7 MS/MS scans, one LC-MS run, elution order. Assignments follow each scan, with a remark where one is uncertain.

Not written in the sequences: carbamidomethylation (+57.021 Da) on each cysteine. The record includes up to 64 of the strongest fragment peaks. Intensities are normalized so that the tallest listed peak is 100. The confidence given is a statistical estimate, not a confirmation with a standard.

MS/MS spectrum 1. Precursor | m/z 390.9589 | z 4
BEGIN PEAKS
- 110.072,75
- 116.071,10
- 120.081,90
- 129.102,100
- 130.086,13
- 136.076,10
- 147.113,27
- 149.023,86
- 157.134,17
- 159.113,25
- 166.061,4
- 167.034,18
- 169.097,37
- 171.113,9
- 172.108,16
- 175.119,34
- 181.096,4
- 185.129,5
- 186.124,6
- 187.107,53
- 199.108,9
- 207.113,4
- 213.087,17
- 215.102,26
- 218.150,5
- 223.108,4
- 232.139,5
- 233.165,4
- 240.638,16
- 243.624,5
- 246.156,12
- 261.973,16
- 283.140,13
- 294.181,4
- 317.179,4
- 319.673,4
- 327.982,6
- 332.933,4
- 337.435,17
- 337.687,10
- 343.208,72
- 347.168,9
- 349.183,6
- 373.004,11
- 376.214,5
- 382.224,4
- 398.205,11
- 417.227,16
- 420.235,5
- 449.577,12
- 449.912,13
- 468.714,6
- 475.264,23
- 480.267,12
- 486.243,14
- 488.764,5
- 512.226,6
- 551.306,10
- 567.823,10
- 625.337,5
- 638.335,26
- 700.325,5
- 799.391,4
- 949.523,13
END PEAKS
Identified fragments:
m/z 110.07: imm. H
m/z 343.21: y3
m/z 187.11: a2
m/z 175.12: y1
m/z 215.10: b2
m/z 638.34: y6
m/z 475.26: y9^2
m/z 337.44: y13^4
m/z 417.23: y12^3
m/z 172.11: y3^2
m/z 240.64: y4^2
m/z 949.52: y9
m/z 449.91: y13^3 13C
m/z 480.27: y4
m/z 246.16: y2
m/z 449.58: y13^3
m/z 398.21: internal PN[Deamidated]GK
m/z 551.31: y5
m/z 337.69: y13^4 13C
m/z 567.82: y11^2
m/z 376.21: y7^2
m/z 625.34: y12^2
m/z 319.67: y6^2
m/z 317.18: y9^3
Peptide candidates: {"VDPN[Deamidated]GKPTISAHPAR": "high"}

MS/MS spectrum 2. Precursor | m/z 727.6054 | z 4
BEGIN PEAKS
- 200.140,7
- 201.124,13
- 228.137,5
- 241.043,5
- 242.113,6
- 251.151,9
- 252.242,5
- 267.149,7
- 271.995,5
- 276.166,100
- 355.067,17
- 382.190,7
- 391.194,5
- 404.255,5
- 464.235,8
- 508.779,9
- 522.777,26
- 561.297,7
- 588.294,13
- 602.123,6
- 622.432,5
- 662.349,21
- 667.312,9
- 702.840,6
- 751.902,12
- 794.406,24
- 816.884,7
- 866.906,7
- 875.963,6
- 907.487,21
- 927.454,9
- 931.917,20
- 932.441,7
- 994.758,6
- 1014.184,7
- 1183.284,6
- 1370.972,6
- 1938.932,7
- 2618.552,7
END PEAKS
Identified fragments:
m/z 276.17: y2
m/z 522.78: b9^2
m/z 794.41: b7
m/z 907.49: b8
m/z 662.35: y6
m/z 931.92: y16^2
m/z 588.29: b10^2
m/z 751.90: b13^2
m/z 667.31: y17^3
m/z 251.15: internal LH
m/z 927.45: y8
m/z 464.24: y8^2
m/z 816.88: y14^2
m/z 382.19: internal LHM
m/z 561.30: y5
m/z 391.19: y3
Peptide candidates: {"KPDQPIDLHMVEVMSMQHQTGIDTR at M+1": "high"}

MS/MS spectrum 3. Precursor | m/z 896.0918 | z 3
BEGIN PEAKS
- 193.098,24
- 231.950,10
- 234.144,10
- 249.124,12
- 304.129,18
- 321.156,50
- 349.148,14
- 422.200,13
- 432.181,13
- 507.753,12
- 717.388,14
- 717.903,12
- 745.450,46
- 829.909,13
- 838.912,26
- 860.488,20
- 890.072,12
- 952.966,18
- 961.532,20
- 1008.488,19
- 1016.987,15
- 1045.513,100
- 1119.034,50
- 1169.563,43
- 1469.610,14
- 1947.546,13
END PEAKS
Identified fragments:
m/z 1045.51: y19^2
m/z 321.16: a4
m/z 1119.03: y20^2
m/z 745.45: y7
m/z 1169.56: y21^2
m/z 838.91: y15^2
m/z 961.53: y9
m/z 860.49: y8
m/z 1008.49: y18-17^2
m/z 952.97: y17^2
m/z 1016.99: y18^2
m/z 349.15: b4
m/z 829.91: y15-18^2
m/z 432.18: b5-18
m/z 249.12: internal TF
m/z 890.07: precursor-18^3
Peptide candidates: {"GAGYTFGQDISETFNHTN[Deamidated]GLTLVSR": "high"}

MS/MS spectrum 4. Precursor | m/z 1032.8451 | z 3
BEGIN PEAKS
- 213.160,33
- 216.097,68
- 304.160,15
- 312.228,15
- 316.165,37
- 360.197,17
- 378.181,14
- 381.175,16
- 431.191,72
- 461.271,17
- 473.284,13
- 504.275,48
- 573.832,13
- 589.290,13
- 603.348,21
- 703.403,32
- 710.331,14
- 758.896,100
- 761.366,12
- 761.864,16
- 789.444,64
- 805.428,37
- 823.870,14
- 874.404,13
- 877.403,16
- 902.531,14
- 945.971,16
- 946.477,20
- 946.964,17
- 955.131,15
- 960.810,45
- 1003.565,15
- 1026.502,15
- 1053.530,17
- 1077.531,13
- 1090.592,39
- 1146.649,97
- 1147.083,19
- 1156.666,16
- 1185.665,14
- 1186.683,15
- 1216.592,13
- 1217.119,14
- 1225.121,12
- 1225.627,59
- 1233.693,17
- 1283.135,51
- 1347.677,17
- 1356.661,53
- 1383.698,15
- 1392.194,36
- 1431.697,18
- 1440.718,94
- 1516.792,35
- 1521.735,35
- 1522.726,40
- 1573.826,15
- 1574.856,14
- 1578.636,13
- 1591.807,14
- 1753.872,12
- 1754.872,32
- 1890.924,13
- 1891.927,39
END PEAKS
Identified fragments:
m/z 1146.65: y10
m/z 1440.72: y26^2
m/z 431.19: internal PAFD
m/z 216.10: b2
m/z 789.44: y7
m/z 1225.63: y22^2
m/z 1356.66: y24^2
m/z 1283.14: y23^2
m/z 504.28: y4
m/z 960.81: y26^3
m/z 1891.93: y16
m/z 316.17: internal PAF
m/z 1392.19: y25^2
m/z 1754.87: y15
m/z 603.35: y5
m/z 946.48: y16^2
m/z 1431.70: y26-18^2
m/z 1233.69: y11
m/z 1053.53: y18^2
m/z 1347.68: y24-18^2
m/z 1026.50: precursor-18^3
m/z 304.16: y2
m/z 1591.81: y14
m/z 1217.12: y22-17^2
m/z 902.53: y8
m/z 573.83: y10^2
m/z 874.40: b16^2
m/z 1216.59: y22-18^2
Peptide candidates: {"NTPAFDGTSVTIHYENN[Deamidated]SPFLSVVSLER at M+1": "low", "NTPAFDGTSVTIHYEN[Deamidated]NSPFLSVVSLER at M+1": "very low", "NTPAFDGTSVTIHYENNSPFLSVVSLER at M+2": "very low"}

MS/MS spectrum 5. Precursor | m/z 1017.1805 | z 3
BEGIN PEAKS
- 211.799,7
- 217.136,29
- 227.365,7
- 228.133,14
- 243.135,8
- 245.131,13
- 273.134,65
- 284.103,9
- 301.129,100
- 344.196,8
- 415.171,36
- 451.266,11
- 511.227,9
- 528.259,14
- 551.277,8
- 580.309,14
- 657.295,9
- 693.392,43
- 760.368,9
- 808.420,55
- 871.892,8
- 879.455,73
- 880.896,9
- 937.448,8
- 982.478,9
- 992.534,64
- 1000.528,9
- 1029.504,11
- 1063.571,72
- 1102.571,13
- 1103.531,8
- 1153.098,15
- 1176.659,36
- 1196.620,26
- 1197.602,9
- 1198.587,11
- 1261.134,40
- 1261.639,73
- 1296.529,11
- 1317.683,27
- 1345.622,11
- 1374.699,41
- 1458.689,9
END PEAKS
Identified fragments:
m/z 301.13: b2
m/z 879.46: y7
m/z 1261.64: y23^2 13C
m/z 1063.57: y9
m/z 273.13: a2
m/z 992.53: y8
m/z 808.42: y6
m/z 693.39: y5
m/z 1374.70: y25^2
m/z 1261.13: y23^2
m/z 1176.66: y10
m/z 415.17: b3
m/z 1317.68: y24^2
m/z 1196.62: y22^2
m/z 1153.10: y21^2
m/z 580.31: y4
m/z 528.26: b4
m/z 228.13: internal NL
m/z 1102.57: y20^2
m/z 451.27: y3
m/z 511.23: b4-17
m/z 284.10: b2-17
m/z 657.30: b5
m/z 871.89: b16-17^2
m/z 243.14: internal LE
Peptide candidates: {"NWNLESTGDAATRDEVLLALADIEYIR at M+1": "very high"}

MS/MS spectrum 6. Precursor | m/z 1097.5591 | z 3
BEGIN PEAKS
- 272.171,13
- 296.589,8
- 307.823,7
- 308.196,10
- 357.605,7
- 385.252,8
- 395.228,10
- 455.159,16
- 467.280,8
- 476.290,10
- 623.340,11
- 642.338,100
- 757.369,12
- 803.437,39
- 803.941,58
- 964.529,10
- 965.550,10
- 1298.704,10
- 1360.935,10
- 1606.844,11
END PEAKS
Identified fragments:
m/z 642.34: y5
m/z 803.94: y14^2 13C
m/z 803.44: y14^2
m/z 272.17: y2
m/z 757.37: y6
m/z 623.34: internal PPISVE
m/z 395.23: internal PPIS
m/z 308.20: internal LPP
m/z 385.25: y3
Peptide candidates: {"DLEGIVNELQSEEDLPPISVELIDPCIPR at M+1": "low"}

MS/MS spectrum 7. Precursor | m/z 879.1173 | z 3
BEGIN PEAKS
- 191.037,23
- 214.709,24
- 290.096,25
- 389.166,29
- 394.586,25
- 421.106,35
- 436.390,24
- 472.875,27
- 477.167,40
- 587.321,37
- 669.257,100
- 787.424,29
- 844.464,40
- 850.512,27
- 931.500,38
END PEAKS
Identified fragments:
m/z 844.46: y8
m/z 931.50: y9
m/z 587.32: y5
m/z 389.17: b4
m/z 290.10: b3
Peptide candidates: {"SSDVIAEEIFN[Deamidated]GLVDLSGTVANINR at M+1": "low", "SSDVIAEEIFNGLVDLSGTVANINR at M+2": "very low"}

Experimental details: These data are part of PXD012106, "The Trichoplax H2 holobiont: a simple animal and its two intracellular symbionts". Derived from Trichoplax sp. H2. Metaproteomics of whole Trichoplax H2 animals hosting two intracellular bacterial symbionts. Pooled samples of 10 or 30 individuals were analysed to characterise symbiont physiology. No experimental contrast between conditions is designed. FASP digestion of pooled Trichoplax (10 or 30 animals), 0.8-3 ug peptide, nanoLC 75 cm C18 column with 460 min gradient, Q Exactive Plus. Sample details: material: whole animals. Proteins were cut into peptides with trypsin. Peptide fragmentation: HCD.